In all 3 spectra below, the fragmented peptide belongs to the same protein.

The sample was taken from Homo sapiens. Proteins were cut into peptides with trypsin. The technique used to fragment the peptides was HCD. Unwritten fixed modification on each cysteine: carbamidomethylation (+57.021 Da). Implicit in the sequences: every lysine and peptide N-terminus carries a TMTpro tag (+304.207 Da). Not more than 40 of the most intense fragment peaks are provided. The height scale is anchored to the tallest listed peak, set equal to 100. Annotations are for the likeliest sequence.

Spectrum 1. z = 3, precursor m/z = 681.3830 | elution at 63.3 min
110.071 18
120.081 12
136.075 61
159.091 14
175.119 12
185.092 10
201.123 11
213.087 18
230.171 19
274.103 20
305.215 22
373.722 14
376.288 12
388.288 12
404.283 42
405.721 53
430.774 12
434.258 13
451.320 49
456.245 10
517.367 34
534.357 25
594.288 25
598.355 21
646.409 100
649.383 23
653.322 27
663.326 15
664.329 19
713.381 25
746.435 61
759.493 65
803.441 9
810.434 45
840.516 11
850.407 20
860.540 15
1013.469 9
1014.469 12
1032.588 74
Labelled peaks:
| m/z | ion |
|---|---|
| 185.092 | internal PD-CO |
| 201.123 | internal VT |
| 213.087 | internal PD |
| 274.103 | internal TGD |
| 305.215 | cleaved tag |
| 373.722 | y4-CH4SO 2+ |
| 376.288 | a1 |
| 404.283 | b1 |
| 405.721 | y4 2+ |
| 451.320 | y1 |
| 456.245 | y5 2+ |
| 517.367 | b2 |
| 534.357 | y2-CH4SO |
| 598.355 | y2 |
| 646.409 | b3 |
| 649.383 | y3-CH4SO |
| 713.381 | y3 |
| 746.435 | y4-CH4SO |
| 759.493 | b4 |
| 810.434 | y4 |
| 860.540 | b5 |
| 1032.588 | b7 |
Top hit: VIELTGDVTPDM[Oxidation]K
Posterior probability: 99%

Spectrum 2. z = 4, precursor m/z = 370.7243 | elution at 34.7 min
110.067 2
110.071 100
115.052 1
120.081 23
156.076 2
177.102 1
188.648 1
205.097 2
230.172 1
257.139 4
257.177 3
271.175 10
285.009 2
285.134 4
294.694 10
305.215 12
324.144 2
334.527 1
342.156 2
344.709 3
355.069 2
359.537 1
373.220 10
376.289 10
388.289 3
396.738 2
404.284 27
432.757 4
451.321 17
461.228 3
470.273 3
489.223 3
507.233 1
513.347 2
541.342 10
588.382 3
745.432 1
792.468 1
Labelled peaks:
| m/z | ion |
|---|---|
| 110.071 | Imm-H |
| 120.081 | Imm-F |
| 177.102 | internal FG-CO |
| 205.097 | internal FG |
| 257.139 | internal HF-CO |
| 271.175 | b2 2+ |
| 285.134 | internal HF |
| 294.694 | y2 2+ |
| 305.215 | cleaved tag |
| 342.156 | internal HFG |
| 344.709 | b3 2+ |
| 359.537 | y6 3+ |
| 373.220 | b4 2+ |
| 376.289 | a1 |
| 396.738 | y4 2+ |
| 404.284 | b1 |
| 451.321 | y1 |
| 470.273 | y5 2+ |
| 489.223 | internal HFGF |
| 513.347 | a2 |
| 541.342 | b2 |
| 588.382 | y2 |
| 745.432 | b4 |
| 792.468 | y4 |
Top hit: VHFGFHK
Posterior probability: 99%

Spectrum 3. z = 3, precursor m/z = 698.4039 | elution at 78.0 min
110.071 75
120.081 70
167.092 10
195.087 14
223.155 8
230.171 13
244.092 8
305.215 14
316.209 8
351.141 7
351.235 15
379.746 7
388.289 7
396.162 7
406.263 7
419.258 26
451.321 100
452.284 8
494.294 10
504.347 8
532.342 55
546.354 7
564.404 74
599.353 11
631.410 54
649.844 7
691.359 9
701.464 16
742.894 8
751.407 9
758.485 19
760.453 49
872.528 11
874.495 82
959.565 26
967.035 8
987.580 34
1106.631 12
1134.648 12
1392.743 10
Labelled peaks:
| m/z | ion |
|---|---|
| 110.071 | Imm-H |
| 120.081 | Imm-F |
| 167.092 | internal GH-CO |
| 195.087 | internal GH |
| 244.092 | internal EN |
| 305.215 | cleaved tag |
| 351.235 | y3 2+ |
| 379.746 | y4 2+ |
| 396.162 | internal SNGH |
| 419.258 | b1 |
| 451.321 | y1 |
| 504.347 | a2 |
| 532.342 | b2 |
| 564.404 | y2 |
| 631.410 | b3 |
| 701.464 | y3 |
| 758.485 | y4 |
| 760.453 | b4 |
| 872.528 | y5 |
| 874.495 | b5 |
| 959.565 | y6 |
| 987.580 | b6 |
| 1106.631 | y7 |
| 1134.648 | b7 |
| 1392.743 | b10 |
Top hit: NLVENLFSNGHIK
Posterior probability: 99%

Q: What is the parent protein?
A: Activating signal cointegrator 1 complex subunit 3 (ASCC3, Q8N3C0).